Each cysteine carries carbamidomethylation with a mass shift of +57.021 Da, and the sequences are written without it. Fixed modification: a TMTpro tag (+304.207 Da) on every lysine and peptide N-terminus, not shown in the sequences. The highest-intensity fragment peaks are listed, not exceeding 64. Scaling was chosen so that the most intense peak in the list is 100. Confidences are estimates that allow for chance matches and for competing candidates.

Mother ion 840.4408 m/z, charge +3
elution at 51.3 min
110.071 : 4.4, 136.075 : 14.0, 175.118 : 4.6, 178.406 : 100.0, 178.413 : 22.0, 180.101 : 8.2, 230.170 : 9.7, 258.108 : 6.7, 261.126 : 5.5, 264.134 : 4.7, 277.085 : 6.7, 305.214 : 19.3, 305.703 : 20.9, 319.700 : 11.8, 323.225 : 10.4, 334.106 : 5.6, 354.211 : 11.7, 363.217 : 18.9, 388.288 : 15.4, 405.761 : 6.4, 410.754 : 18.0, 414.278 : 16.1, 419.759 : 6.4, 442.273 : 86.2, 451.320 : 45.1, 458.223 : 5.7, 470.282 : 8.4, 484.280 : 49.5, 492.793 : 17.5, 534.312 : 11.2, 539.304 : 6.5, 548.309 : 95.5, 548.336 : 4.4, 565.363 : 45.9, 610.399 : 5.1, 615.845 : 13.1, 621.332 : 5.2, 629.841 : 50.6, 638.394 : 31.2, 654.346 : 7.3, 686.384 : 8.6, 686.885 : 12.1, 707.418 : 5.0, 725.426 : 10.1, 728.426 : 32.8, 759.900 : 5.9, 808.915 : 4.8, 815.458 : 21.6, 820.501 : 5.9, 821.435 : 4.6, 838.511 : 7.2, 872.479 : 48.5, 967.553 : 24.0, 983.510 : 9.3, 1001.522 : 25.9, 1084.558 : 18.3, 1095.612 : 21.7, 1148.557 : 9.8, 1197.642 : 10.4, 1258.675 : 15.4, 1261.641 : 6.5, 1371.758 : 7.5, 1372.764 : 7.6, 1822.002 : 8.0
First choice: HPVSLEQYLM(ox)EGSYNK
ID confidence: high
Modifications: oxidation on M10 | Chemical formula: C100[13C]14H177N23[15N]4O34S | Monoisotopic mass: 2518.3023 Da | Error: -0.7 ppm | Intensity explained: 77% | Bond coverage: 14 of 15 | Order not shown by the fragments: P2-V3
Peak identities: 548.309 [b7++] | 442.273 [b1] | 629.841 [b8++] | 484.280 [b6++] | 872.479 [y5] | 565.363 [y2] | 451.320 [y1] | 728.426 [y3] | 638.394 [b3] | 1001.522 [y6] | 967.553 [b6] | 1095.612 [b7] | 815.458 [y4] | 305.214 [intact tag] | 363.217 [b4++] | 1084.558 [y7-CH4SO] | 410.754 [b5-H2O++] | 414.278 [a1] | 1258.675 [b8] | 136.075 [Imm-Y] | 686.885 [b9++ 13C] | 319.700 [b3++] | 354.211 [b4-H2O++] | 1197.642 [y8-CH4SO] | 725.426 [b4] | 1148.557 [y7] | 983.510 [y6-H2O] | 686.384 [b9++] | 1372.764 [b9 13C] | 1371.758 [b9] | 654.346 [int(PVSLEQ)] | 838.511 [b5] | 258.108 [int(EQ)] | 277.085 [int(M(ox)E)] | 1261.641 [y8] | 539.304 [b7-H2O++] | 419.759 [b5++] | 759.900 [b10++] | 820.501 [b5-H2O] | 458.223 [int(SLEQ)] | 334.106 [int(M(ox)EG)] | 261.126 [int(LM(ox))] | 621.332 [b8-NH3++] | 610.399 [a3] | 707.418 [b4-H2O] | 110.071 [Imm-H] | 548.336 [y2-NH3]

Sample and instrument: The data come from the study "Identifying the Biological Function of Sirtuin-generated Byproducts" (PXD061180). The biological material was derived from Homo sapiens. Sample details: strain: HCT116; material: cell lysate; extract: soluble fraction after 48-58 °C heat gradient; multiplexed treatments: water control, O-acetyl-ADP-ribose, ADP-ribose, nicotinamide, NAD, AMP (1 mM each). The digesting enzyme was trypsin. Fragmentation was carried out by HCD, with Orbitrap Fusion Lumos as the instrument.